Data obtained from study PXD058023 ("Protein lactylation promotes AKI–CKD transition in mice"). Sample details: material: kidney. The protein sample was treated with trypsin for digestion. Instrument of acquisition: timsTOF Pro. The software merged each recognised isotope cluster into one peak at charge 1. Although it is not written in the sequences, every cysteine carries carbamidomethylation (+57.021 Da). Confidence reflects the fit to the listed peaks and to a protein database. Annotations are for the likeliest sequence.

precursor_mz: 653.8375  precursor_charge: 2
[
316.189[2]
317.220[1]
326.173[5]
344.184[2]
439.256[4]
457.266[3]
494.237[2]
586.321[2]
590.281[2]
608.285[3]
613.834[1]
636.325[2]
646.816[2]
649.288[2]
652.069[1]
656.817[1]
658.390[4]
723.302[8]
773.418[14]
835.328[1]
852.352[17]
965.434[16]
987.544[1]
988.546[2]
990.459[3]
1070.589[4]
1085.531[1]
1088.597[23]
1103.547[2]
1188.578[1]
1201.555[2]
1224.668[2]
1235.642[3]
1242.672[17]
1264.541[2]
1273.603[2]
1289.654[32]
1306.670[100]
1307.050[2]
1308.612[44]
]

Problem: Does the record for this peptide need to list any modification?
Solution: Yes, the following: oxidation on M2 and hydroxyisobutyrylation on K4.

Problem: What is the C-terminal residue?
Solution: K, that is, lysine.

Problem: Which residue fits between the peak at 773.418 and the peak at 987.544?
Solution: Here the gap is 214.126, a match for lysine (K) with hydroxyisobutyrylation with its residue mass of 214.132.

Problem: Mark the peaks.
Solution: 317.220 is y3, 658.390 is y6, 773.418 is y7, 987.544 is y8, 1088.597 is y9, 1235.642 is y10, 649.288 is b5, 990.459 is b8, 1103.547 is b9, 1070.589 is y9-H2O, 1085.531 is b9-H2O, 1306.670 is prec

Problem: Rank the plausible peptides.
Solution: AM[Oxidation]TK[hydroxyisobutyryl]DNNLLGK
How sure: highly likely, 90%

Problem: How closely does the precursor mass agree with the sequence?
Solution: The error is +0.5 ppm relative to the theoretical m/z of 653.8372.

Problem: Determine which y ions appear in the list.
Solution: y3, y6, y7, y8, y9 and y10.